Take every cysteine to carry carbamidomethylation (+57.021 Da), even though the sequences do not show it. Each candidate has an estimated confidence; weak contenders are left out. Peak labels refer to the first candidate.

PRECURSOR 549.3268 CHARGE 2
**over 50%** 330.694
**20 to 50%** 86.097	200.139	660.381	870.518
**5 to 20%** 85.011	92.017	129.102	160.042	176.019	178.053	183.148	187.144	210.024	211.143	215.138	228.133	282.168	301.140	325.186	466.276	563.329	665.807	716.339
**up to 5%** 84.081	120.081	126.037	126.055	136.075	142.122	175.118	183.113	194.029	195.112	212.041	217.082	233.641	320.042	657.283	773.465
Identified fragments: [(84.081, "immonium K-NH3"), (175.118, "y1"), (200.139, "a2"), (228.133, "b2"), (325.186, "b3"), (773.465, "y6"), (870.518, "y7")]
Rank 1: QVPVKKDQR
Probability: 0.80

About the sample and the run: The study's record names Homo sapiens and Mus musculus. Proteins were subjected to digestion with trypsin. Acquisition was done on Q Exactive.